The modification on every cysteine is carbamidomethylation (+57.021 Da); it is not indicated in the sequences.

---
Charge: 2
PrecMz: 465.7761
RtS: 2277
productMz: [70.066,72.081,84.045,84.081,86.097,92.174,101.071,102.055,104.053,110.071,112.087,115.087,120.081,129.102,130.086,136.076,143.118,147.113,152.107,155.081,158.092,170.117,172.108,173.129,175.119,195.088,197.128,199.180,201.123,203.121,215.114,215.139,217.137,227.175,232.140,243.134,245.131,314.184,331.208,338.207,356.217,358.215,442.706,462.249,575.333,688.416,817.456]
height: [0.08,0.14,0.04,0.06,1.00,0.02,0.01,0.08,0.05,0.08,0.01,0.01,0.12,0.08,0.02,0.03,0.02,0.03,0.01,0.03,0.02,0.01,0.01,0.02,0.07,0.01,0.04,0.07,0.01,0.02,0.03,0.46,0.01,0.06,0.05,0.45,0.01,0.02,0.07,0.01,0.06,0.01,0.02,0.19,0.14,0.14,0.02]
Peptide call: LELLMVGR
Reliability: 99%
Competing matches: none in contention
Molecular formula: C41H75N11O11S
Monoisotopic mass: 929.5368 Da
Bonds covered: 7 of 7
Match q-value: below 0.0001
Neutral mass: 929.538 Da
Ions assigned: immonium V 72.081 | immonium E-H2O 84.045 | immonium L/I 86.097 | immonium E 102.055 | immonium M 104.053 | immonium R-NH3 112.087 | y1-NH3+ 158.092 | y1+ 175.119 | internal LL-CO 199.180 | y2-NH3+ 215.114 | a2+ 215.139 | internal LM-CO 217.137 | internal LL 227.175 | y2+ 232.140 | b2+ 243.134 | internal LM 245.131 | y3-NH3+ 314.184 | y3+ 331.208 | b3-H2O+ 338.207 | b3+ 356.217 | internal LLM 358.215 | y4+ 462.249 | y5+ 575.333 | y6+ 688.416 | y7+ 817.456

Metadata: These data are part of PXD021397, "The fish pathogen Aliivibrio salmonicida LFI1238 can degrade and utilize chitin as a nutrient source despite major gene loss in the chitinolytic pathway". Organism: Aliivibrio salmonicida LFI1238. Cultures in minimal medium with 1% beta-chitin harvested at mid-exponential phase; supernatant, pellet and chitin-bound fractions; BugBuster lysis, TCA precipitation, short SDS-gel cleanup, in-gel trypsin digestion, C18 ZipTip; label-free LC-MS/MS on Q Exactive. Protein digestion was performed with trypsin. These are HCD spectra acquired on Q Exactive.